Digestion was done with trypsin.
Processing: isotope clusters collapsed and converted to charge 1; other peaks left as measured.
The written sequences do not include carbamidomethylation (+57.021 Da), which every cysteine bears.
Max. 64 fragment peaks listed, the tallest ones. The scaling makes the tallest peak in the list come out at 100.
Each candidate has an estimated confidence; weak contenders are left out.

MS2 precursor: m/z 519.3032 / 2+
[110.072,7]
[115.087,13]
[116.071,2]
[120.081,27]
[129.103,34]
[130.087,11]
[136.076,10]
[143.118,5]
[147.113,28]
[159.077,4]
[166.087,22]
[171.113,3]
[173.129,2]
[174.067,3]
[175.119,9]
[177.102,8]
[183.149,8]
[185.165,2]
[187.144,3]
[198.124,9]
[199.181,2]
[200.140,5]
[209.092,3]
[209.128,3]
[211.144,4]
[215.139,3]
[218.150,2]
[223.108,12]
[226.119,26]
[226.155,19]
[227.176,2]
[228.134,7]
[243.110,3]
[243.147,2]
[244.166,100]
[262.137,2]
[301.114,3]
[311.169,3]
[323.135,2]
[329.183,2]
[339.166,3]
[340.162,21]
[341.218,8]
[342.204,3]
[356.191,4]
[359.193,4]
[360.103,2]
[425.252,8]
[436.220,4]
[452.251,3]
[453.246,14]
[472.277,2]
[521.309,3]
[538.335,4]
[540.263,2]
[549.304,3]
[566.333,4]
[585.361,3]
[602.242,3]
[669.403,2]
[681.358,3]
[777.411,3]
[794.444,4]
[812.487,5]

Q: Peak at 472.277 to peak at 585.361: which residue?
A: The gap amounts to 113.084; the matching residue is leucine or isoleucine (L/I) at residue mass 113.084.

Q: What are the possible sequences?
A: PQNLLLDPK
How sure: 0.98
Other contenders: none

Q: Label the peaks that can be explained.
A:
129.103	y1-H2O
130.087	y1-NH3
147.113	y1
198.124	a2
199.181	int LL-CO
200.140	int NL-CO
209.092	b2-NH3
226.119	b2
226.155	y2-H2O
227.176	int LL
228.134	int NL
243.110	int QN
244.166	y2
323.135	b3-NH3
340.162	b3
341.218	int NLL
342.204	int LLD
356.191	int QNL
359.193	y3
425.252	a4
436.220	b4-NH3
453.246	b4
472.277	y4
538.335	a5
549.304	b5-NH3
566.333	b5
585.361	y5
777.411	b7-NH3
794.444	b7
812.487	y7

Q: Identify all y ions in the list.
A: y1, y2, y3, y4, y5 and y7.